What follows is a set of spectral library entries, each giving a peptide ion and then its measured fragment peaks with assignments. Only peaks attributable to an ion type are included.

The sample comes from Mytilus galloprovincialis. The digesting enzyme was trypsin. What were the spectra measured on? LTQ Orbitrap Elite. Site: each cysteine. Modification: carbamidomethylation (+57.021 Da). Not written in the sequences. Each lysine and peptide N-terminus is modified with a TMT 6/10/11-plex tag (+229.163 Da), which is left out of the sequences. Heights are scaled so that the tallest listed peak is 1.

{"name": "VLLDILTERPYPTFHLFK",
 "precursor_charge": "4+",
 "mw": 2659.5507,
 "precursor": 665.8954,
 "mzs": [110.071,120.080,136.075,230.169,251.150,301.242,329.237,342.199,376.274,442.321,523.341,555.405,636.424,670.430,783.513,896.597],
 "intensities": [1.00,0.32,0.10,0.37,0.09,0.10,0.10,0.04,0.38,0.16,0.99,0.04,0.61,0.63,0.19,0.09],
 "ann": ["Imm-H","Imm-F","Imm-Y","intact tag","int HL","a1","b1","int LLD","y1","b2","y2","b3","y3","b4","b5","b6"]}
Match probability: 99%

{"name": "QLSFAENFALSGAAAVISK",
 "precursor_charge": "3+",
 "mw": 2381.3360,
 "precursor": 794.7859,
 "mzs": [102.055,120.081,230.170,376.276,463.307,558.343,576.390,675.463,705.413,776.448,905.494,1019.530,1166.605,1237.635],
 "intensities": [0.16,0.82,0.36,0.23,0.38,0.20,0.49,0.21,0.37,0.66,0.98,1.00,0.20,0.24],
 "ann": ["Imm-E","Imm-F","intact tag","y1","y2","b3","y3","y4","b4","b5","b6","b7","b8","b9"]}
Match probability: 99%

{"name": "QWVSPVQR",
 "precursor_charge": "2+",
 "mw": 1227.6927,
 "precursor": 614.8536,
 "mzs": [101.070,158.093,175.119,230.170,286.152,330.234,358.229,482.273,499.298,516.318,544.309,569.306,586.331,643.375,685.398,712.400,730.409,871.479,926.528],
 "intensities": [0.09,0.08,0.41,1.00,0.18,0.21,0.44,0.21,0.15,0.09,0.44,0.13,0.18,0.24,0.21,0.24,0.65,0.55,0.17],
 "ann": ["Imm-Q","y1-NH3","y1","intact tag","y2-NH3","a1","b1","y4-NH3","y4","a2","b2","y5-NH3","y5","b3","y6","b4-H2O","b4","y7","b6"]}
Match probability: 99%

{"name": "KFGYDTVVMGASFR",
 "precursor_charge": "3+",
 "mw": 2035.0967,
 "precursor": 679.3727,
 "mzs": [120.081,136.075,175.119,230.170,305.160,480.256,537.277,668.315,767.387,866.448,967.500,1069.596,1082.528,1245.583,1269.722,1302.601,1449.686],
 "intensities": [0.35,0.11,0.45,1.00,0.09,0.09,0.33,0.56,0.65,0.34,0.91,0.17,0.12,0.10,0.15,0.39,0.66],
 "ann": ["Imm-F","Imm-Y","y1","intact tag","y2-NH3","y4","y5","y6","y7","y8","y9","b5","y10","y11","b7","y12","y13"]}
Match probability: 99%